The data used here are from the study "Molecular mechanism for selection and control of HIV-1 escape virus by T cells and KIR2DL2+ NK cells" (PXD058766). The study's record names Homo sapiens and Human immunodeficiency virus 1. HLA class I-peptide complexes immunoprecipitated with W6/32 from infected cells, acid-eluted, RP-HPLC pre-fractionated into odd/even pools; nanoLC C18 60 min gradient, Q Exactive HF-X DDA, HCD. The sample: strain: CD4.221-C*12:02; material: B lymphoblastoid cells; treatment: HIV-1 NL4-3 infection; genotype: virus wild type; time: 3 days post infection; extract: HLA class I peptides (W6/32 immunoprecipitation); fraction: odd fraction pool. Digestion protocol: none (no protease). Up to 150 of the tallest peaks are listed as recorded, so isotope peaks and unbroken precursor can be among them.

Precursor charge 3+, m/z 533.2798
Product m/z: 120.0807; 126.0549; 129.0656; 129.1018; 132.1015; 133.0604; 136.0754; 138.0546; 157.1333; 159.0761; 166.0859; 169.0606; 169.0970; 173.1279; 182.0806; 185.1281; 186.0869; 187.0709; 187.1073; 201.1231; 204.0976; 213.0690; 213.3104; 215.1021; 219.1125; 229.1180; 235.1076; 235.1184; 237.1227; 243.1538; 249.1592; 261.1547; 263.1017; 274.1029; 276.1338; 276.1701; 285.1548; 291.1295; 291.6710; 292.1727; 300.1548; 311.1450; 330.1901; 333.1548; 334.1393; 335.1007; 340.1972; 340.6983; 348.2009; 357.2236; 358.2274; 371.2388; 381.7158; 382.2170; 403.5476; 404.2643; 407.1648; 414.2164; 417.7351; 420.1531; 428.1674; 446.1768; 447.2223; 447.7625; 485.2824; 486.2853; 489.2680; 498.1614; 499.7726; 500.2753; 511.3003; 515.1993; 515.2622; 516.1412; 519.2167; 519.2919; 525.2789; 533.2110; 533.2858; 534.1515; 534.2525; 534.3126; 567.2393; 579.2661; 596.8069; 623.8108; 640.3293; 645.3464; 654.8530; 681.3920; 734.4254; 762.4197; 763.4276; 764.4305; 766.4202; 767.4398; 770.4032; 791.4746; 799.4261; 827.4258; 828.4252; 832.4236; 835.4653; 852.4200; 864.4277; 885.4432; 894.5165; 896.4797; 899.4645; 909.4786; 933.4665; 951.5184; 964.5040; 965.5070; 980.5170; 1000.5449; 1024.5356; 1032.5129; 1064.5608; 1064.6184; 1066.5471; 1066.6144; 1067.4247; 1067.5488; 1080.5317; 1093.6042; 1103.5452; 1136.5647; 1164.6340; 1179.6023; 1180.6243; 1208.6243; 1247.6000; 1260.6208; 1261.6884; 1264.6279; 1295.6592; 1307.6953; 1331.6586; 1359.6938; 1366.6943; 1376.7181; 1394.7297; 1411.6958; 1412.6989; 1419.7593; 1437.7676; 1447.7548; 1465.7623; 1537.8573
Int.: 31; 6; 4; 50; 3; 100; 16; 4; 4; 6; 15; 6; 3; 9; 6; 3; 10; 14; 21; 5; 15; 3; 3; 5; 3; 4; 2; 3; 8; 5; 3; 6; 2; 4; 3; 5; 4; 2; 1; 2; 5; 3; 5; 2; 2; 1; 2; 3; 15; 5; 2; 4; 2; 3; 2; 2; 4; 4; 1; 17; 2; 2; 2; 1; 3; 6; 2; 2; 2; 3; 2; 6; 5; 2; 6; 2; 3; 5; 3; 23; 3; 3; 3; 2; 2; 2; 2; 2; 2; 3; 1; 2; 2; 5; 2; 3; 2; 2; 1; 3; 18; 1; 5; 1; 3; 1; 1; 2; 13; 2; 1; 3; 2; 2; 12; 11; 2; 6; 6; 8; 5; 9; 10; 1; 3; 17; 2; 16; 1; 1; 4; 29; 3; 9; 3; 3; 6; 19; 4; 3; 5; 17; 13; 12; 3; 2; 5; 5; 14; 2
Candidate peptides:
1. KFKDKDFALDVSAN, firm, 99%
Mods: none
Chemical formula: C72H112N18O23
Error: +1.7 ppm
From protein: Discoidin domain-containing receptor 2 (DDR2, Q16832)
Position in protein: 587-600
Taxon: Homo sapiens
Order taken from the database: K1-F2, K5-D6
Peaks accounted for: 133.06 is y1 +N | 204.10 is y2 +A | 291.13 is y3 +S | 276.17 is b2 +KF | 404.26 is b3 +K | 519.29 is b4 +D | 762.42 is b6 +KD | 909.48 is b7 +F | 980.52 is b8 +A | 1093.60 is b9 +L | 1208.62 is b10 +D | 1307.70 is b11 +V | 1394.73 is b12 +S | 1465.76 is b13 +A | 186.09 is y2-H2O | 187.07 is y2-NH3 | 274.10 is y3-NH3 | 645.35 is b11-H2O^2+ | 1376.72 is b12-H2O | 1447.75 is b13-H2O | 1437.77 is a13 | 300.15 is internal ALD | 334.14 is internal DFA | 447.22 is internal DFAL | 120.08 is imm(F)